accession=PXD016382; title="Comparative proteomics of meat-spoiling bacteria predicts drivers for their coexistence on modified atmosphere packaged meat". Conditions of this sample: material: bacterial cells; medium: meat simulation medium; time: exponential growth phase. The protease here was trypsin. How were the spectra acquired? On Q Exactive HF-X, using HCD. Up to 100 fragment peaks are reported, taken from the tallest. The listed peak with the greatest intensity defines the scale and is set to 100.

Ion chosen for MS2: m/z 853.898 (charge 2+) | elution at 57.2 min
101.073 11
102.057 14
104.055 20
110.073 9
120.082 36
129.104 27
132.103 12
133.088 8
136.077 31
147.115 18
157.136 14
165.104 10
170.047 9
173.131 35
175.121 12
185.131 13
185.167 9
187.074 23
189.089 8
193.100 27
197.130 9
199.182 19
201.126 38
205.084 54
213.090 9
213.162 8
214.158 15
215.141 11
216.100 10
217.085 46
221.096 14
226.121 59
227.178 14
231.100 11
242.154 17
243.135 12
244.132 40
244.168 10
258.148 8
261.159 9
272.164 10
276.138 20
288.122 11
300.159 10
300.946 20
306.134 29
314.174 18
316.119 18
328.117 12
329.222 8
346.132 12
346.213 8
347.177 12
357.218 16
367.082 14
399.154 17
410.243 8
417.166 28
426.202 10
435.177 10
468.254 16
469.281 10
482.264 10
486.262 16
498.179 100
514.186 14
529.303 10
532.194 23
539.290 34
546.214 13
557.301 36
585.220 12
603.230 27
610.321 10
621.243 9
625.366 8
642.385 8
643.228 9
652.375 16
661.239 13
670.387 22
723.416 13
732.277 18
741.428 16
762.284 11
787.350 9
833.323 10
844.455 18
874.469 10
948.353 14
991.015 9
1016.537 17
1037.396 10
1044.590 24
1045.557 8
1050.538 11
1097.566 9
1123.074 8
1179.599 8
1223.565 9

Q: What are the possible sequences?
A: GSVLEALADTEGEETDA (confidence 99%)

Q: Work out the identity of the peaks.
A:
102.06,immonium E
187.07,y2-H2O
205.08,y2
226.12,b3-H2O
244.13,b3
288.12,y3-H2O
300.16,LAD internal
306.13,y3
314.17,LEA internal
316.12,EGE internal
328.12,DTE-H2O internal
329.22,a4
346.13,DTE internal
357.22,b4
417.17,y4-H2O
435.18,y4
468.25,b5-H2O
486.26,b5
529.30,a6
539.29,b6-H2O
546.21,y5-H2O
557.30,b6
603.23,y6-H2O
621.24,y6
652.38,b7-H2O
670.39,b7
723.42,b8-H2O
732.28,y7-H2O
741.43,b8
833.32,y8-H2O
948.35,y9-H2O
1037.40,y10

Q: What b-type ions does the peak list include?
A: b3, b4, b5, b6, b7 and b8.

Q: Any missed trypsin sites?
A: None were missed.

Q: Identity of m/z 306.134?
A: The identity of the m/z 306.134 peak is y3: the last 3 residues (TDA), charge 1+.

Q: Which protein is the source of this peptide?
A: Quaternary amine transport ATP-binding protein (KIJ07_03275, A0ABS7V251, Leuconostoc gelidum), residues 381 to 397.